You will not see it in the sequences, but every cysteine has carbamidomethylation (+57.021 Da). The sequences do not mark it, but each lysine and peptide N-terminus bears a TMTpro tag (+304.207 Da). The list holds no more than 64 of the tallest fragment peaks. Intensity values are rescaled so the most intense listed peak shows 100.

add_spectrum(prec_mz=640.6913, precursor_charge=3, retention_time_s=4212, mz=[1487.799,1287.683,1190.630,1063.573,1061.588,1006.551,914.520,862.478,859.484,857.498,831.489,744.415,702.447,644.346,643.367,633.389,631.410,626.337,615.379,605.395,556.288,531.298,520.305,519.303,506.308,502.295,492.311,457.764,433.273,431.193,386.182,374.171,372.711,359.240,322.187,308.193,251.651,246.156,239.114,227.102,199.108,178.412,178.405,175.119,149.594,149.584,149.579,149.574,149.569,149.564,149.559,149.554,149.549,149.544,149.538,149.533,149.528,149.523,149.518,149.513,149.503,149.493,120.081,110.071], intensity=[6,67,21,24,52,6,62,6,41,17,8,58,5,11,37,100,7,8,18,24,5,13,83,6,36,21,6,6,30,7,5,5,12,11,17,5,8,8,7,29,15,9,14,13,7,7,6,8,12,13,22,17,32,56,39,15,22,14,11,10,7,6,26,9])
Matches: {"QSLPEFGITHFIAR": "secure"}
PTMs: only the fixed ones
Error: -3.6 ppm
Explained intensity: 71%
From protein: Fermitin family homolog 2 (FERMT2, Q96AC1)
Neutral mass: 1919.052 Da
Cleavage: one end was not made by the enzyme
Annotated peaks: 110.07 imm. H; 120.08 imm. F; 175.12 y1; 199.11 int PE-CO; 227.10 int PE; 239.11 int TH; 246.16 y2; 322.19 y5++; 359.24 y3; 372.71 y6++; 374.17 int PEF; 386.18 int THF; 431.19 int PEFG; 433.27 b1; 457.76 y8++; 492.31 a2; 502.30 b2-H2O; 506.31 y4; 520.31 b2; 531.30 y9++; 605.40 a3; 615.38 b3-H2O; 626.34 y5-NH3; 633.39 b3; 643.37 y5; 644.35 y11++; 744.42 y6; 831.49 a5; 857.50 y7; 859.48 b5; 914.52 y8; 1006.55 b6; 1061.59 y9; 1063.57 b7; 1190.63 y10; 1287.68 y11; 1487.80 y13

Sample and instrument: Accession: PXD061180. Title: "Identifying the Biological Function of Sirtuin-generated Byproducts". Sample origin: Homo sapiens. The sample: strain: HCT116; material: cell lysate; extract: soluble fraction after 48-58 °C heat gradient; multiplexed treatments: water control, O-acetyl-ADP-ribose, ADP-ribose, nicotinamide, NAD, AMP (1 mM each). enzyme=trypsin. MS2 spectra: HCD, acquired on Orbitrap Fusion Lumos.